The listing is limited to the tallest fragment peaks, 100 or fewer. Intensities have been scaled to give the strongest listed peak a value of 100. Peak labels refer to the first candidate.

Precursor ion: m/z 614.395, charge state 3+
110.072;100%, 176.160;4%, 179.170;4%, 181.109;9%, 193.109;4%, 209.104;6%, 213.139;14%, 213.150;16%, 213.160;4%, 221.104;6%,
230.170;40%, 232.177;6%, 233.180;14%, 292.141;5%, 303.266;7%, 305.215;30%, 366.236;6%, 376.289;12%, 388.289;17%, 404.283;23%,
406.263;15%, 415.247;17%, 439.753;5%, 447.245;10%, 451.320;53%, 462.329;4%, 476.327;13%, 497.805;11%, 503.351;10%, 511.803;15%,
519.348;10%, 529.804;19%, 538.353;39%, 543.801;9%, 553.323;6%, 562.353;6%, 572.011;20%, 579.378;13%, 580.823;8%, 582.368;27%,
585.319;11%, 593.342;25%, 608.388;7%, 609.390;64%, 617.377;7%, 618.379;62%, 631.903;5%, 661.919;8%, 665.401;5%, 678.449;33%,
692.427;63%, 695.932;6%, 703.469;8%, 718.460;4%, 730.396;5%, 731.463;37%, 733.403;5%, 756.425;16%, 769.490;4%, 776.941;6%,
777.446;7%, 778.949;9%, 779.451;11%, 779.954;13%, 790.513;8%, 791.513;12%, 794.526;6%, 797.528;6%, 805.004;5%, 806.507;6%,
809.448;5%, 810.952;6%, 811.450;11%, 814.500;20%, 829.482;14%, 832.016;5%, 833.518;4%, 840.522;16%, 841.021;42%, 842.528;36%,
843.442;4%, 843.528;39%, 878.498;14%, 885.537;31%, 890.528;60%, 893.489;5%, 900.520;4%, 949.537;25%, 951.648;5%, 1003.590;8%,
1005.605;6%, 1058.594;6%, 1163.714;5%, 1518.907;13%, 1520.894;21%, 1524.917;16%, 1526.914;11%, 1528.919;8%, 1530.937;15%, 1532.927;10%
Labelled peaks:
451.320  y1 +K[TMTpro]
579.378  y2 +Q
678.449  y3 +V
890.528  y5 +PD
661.919  y6^2 +K[TMTpro]
718.460  y7^2 +I
406.263  b1 +[TMTpro]-T
519.348  b2 +I
951.648  b3 +K[TMTpro]
476.327  b3^2
582.368  b5^2 +PD
631.903  b6^2 +V
695.932  b7^2 +Q
562.353  y2-17
608.388  parent-18^3
305.215  tag ion
Candidate: [TMTpro]-TIK[TMTpro]PDVQK[TMTpro]
Est. probability: 99%
Modifications: a TMTpro tag on the N-terminus, a TMTpro tag on K3 and a TMTpro tag on K8 | Monoisotopic mass: 1840.1604 Da | Explained intensity: 19% | Cleavages seen: 6 of 7 | Protein match: Peroxiredoxin-1 (PRDX1, Q06830) | Residues: 183-190 | Protein's organism: Homo sapiens | Neutral mass: 1840.163 Da | Specificity: one end was not made by the enzyme | Residues the ladder does not order: P4-D5

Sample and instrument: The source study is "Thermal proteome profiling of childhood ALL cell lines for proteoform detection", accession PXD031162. The sample was sourced from Homo sapiens. Thermal proteome profiling of 20 childhood B cell precursor acute lymphoblastic leukemia cell lines was used to detect functional proteoform groups from peptide melting curves and to link proteoform thermal stability to drug sensitivity. Each TMTpro 16-plex set combines eight heating temperatures (41–63 °C) of two cell lines and was deeply fractionated by HiRIEF before LC-MS/MS. Experimental condition: material: cells; health: childhood B cell precursor acute lymphoblastic leukemia; extract: soluble protein after heat treatment; fraction: 55. Enzyme: trypsin. Acquisition details: instrument Q Exactive HF, fragmentation HCD.